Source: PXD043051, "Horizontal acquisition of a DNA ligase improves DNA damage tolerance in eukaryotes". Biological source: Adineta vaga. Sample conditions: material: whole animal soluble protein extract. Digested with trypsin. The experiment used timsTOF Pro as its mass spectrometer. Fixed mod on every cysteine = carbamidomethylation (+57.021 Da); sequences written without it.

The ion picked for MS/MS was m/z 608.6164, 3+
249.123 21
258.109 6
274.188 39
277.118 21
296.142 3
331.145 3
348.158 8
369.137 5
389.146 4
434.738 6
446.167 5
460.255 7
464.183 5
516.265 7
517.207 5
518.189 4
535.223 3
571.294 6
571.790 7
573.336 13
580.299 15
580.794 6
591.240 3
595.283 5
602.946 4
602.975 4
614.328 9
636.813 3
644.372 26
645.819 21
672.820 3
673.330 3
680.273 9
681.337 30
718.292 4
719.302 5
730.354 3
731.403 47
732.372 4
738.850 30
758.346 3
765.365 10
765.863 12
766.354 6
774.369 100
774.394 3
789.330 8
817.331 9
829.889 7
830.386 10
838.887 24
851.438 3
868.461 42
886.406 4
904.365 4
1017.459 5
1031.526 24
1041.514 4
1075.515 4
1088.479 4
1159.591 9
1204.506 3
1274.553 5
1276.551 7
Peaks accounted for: 274.19 -> y2, 731.40 -> y7, 868.46 -> y8, 434.74 -> y8++, 1031.53 -> y9, 516.27 -> y9++, 1159.59 -> y10, 580.30 -> y10++, 645.82 -> y11++, 681.34 -> y12++, 738.85 -> y13++, 774.37 -> y14++, 838.89 -> y15++, 277.12 -> b2, 348.16 -> b3, 851.44 -> y8-NH3, 571.29 -> y10-H2O++, 571.79 -> y10-NH3++, 636.81 -> y11-H2O++, 672.82 -> y12-NH3++, 765.37 -> y14-H2O++, 765.86 -> y14-NH3++, 829.89 -> y15-H2O++, 830.39 -> y15-NH3++, 249.12 -> a2, 602.95 -> prec-NH3+++, 258.11 -> internal-ADA, 331.15 -> internal-AMQ
Match: FEADAMQYHGE(me)ISGVR
Est. probability: 0.75
Also possible: FEADAMQYHGEISGVR(me) (confidence 0.05); none of these (confidence 0.20)
Observed mass: 1822.827 Da